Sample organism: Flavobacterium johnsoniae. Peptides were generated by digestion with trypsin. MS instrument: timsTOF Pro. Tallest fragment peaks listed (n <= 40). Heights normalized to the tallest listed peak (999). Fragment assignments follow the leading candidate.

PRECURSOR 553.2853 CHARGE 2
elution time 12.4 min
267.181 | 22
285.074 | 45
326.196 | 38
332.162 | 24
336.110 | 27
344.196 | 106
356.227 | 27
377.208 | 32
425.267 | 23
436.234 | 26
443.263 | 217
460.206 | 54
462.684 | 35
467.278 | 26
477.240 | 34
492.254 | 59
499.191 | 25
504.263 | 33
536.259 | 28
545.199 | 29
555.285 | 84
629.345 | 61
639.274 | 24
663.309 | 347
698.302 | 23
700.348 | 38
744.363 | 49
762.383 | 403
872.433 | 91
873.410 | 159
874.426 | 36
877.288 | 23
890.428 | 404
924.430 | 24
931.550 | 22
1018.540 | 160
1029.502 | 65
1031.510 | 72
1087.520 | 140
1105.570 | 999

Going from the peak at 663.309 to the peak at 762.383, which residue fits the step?
Measured gap 99.074 versus residue mass 99.068: a match to valine (V).

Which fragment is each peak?
y4 at 477.24; y5 +W at 663.31; y5 2+ at 332.16; y6 +V at 762.38; y7 +Q at 890.43; y8 +K at 1018.54; b3 +SKQ at 344.20; b4 +V at 443.26; b5 +W at 629.35; b6 +D at 744.36; b7 +Q at 872.43; y4-NH3 at 460.21; y7-NH3 at 873.41; p at 1105.57

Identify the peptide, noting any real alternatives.
SKQVWDQSK
Confidence: near certain, 99%

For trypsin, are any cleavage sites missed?
Cleavage did not occur after K2; the total is 1.

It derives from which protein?
Mannose-1-phosphate guanylyltransferase (GDP) (Fjoh_0355, A5FN33), residues 212 to 220.